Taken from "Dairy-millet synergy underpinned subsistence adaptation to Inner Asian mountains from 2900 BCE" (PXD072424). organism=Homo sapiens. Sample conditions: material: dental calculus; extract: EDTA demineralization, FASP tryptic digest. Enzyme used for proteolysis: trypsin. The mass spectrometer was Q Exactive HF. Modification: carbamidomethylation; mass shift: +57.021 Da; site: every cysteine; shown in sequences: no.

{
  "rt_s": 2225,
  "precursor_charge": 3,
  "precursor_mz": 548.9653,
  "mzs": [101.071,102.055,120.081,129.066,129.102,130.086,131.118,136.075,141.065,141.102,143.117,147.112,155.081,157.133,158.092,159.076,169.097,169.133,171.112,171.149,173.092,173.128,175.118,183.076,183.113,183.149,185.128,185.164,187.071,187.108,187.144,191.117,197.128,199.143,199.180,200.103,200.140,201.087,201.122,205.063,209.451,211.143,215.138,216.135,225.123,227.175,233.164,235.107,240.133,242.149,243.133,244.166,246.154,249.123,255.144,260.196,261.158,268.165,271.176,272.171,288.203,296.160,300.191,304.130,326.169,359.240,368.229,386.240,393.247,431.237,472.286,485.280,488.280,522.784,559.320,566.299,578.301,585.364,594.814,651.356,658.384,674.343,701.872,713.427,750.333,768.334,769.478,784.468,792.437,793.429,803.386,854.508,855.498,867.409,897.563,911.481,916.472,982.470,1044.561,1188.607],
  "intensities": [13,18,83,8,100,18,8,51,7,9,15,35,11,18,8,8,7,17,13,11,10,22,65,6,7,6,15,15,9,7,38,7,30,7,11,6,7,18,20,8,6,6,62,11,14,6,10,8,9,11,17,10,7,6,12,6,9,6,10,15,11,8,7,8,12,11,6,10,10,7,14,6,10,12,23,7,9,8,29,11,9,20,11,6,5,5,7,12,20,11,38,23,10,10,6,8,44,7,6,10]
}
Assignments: [(175.118, "y1 +R"), (246.154, "y2 +A"), (359.240, "y3 +I"), (488.280, "y4 +E"), (559.320, "y5 +A"), (674.343, "y6 +D"), (803.386, "y7 +Q[Deamidated]"), (916.472, "y8 +L"), (1044.561, "y9 +K"), (522.784, "y9++"), (566.299, "y10++ +S"), (1188.607, "y11 +G"), (594.814, "y11++"), (651.356, "y12++ +I"), (701.872, "y13++ +T"), (243.133, "b2 +EL"), (158.092, "y1-NH3"), (225.123, "b2-H2O"), (326.169, "b3-H2O"), (102.055, "a1"), (215.138, "a2"), (386.240, "int(IGSK)")]
Candidates:
1) ELTIGSKLQ[Deamidated]DAEIAR [high, 99%]
Modifications: deamidation on Q9
Molecular formula: C70H121N19O26
Monoisotopic mass: 1643.8730 Da
Mass error: +0.6 ppm
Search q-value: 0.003
Organism: Homo sapiens